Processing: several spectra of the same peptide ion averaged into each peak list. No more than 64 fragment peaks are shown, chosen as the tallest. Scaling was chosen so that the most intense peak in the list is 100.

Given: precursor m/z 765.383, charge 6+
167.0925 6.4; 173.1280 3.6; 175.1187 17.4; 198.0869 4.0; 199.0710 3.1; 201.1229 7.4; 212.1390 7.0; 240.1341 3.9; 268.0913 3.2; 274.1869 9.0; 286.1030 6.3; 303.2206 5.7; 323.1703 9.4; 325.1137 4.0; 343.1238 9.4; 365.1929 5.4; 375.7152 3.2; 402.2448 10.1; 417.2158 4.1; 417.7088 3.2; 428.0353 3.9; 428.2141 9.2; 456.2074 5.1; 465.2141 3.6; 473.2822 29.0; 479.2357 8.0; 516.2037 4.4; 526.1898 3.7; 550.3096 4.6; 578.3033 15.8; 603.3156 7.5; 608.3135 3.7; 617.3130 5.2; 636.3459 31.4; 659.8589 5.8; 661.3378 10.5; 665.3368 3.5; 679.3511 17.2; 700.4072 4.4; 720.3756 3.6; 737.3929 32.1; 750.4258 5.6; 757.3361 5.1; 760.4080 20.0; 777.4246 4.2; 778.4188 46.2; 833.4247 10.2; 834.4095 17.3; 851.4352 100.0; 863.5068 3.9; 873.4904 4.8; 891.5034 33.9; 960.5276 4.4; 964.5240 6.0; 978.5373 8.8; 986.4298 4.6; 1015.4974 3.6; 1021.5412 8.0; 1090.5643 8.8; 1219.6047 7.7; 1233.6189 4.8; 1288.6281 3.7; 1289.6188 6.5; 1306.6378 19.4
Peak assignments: 175.1187 -> y1; 402.2448 -> y3; 274.1869 -> y2; 201.1229 -> b2; 700.4072 -> y6; 173.1280 -> a2; 720.3756 -> y14-H2O 2+
Ranking:
1. LSSAAALADTTTVN(+0.98)GGTVHFKGEVVN(+0.98)AAC(+57.02)AVDAGSVDQTVQLGQVR - 0.60

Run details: The sample originates from Escherichia coli. Fragmentation was done with HCD.